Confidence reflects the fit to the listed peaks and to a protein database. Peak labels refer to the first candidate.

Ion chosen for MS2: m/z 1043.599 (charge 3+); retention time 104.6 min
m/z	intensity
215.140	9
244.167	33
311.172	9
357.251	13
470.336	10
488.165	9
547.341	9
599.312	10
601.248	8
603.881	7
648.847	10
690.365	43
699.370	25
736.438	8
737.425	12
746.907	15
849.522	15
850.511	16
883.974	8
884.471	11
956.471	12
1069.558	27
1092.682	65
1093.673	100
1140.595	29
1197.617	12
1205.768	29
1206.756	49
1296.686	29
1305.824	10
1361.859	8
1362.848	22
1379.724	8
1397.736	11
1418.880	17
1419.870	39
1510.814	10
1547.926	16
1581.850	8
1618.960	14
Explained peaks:
* 244.167 = y2
* 357.251 = y3
* 470.336 = y4
* 1093.673 = y10
* 547.341 = y10++
* 1206.756 = y11
* 603.881 = y11++
* 1305.824 = y12
* 1362.848 = y13
* 1419.870 = y14
* 1547.926 = y15
* 1618.960 = y16
* 488.165 = b4
* 601.248 = b5
* 956.471 = b8
* 1069.558 = b9
* 1140.595 = b10
* 1197.617 = b11
* 599.312 = b11++
* 1296.686 = b12
* 648.847 = b12++
* 1397.736 = b13
* 699.370 = b13++
* 1510.814 = b14
* 1581.850 = b15
* 883.974 = b17++
* 1379.724 = b13-H2O
* 690.365 = b13-H2O++
* 746.907 = b14-H2O++
* 215.140 = int TI
* 884.471 = b17++ isotope
Potential peptides:
1) NDEELNKLLAGVTIAQGGVLPNIQ[Deamidated]AVLLPK (prob. 0.55)
2) NDEELNKLLAGVTIAQGGVLPN[Deamidated]IQAVLLPK (prob. 0.35)
Localization is not certain.

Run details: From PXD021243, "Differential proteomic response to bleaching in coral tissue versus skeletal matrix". Recorded for this sample: organism: Montipora capitata; material: skeletal matrix; treatment: non-bleached. The protein sample was treated with trypsin for digestion. Instrument: Q Exactive, HCD.